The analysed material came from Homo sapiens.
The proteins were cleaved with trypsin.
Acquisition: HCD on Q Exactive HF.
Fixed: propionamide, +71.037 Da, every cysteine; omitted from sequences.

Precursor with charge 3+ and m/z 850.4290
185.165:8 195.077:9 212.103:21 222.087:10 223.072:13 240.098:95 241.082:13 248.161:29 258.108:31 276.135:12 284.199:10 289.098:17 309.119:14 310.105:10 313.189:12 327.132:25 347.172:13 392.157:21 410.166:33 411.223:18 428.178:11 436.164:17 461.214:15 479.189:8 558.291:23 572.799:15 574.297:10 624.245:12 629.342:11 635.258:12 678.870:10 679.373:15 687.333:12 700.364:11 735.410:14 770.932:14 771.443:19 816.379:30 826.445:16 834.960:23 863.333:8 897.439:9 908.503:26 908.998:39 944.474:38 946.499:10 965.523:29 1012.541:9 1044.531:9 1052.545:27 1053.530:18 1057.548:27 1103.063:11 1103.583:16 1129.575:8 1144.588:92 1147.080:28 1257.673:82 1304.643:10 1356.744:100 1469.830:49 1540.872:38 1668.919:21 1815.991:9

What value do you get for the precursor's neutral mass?
2548.265 Da, i.e. (m/z − 1.00728) × 3.

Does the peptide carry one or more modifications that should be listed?
Modifications to report: none.

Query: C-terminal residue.
K (lysine).

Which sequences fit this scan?
EQSTCNFQAIVISLKEEFYTK 99%

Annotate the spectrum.
y11 1356.744
b2-18 240.098
y9 1144.588
y10 1257.673
y12 1469.830
y15(2+) iso1 908.998
y13 1540.872
y7 944.474
b2 258.108
y6 816.379
y2 248.161
y16(2+) 965.523
y17(2+) 1052.545
y8 1057.548
y15(2+) 908.503
b3-18 327.132
y14(2+) 834.960
y4 558.291
y14 1668.919
y3 411.223
CNF internal 436.164
CN internal 289.098
y14-17(2+) 826.445
y11(2+) iso1 679.373
y9(2+) 572.799
NFQA internal 461.214
y12(2+) 735.410
y13(2+) 770.932
b2-17 241.082
FQA internal 347.172
FQ internal 276.135
y5 687.333
QAI internal 313.189
b4-18 428.178
y18(2+) 1103.063
y10(2+) 629.342
AIV internal 284.199
y11(2+) 678.870
y15 1815.991
b7-18 863.333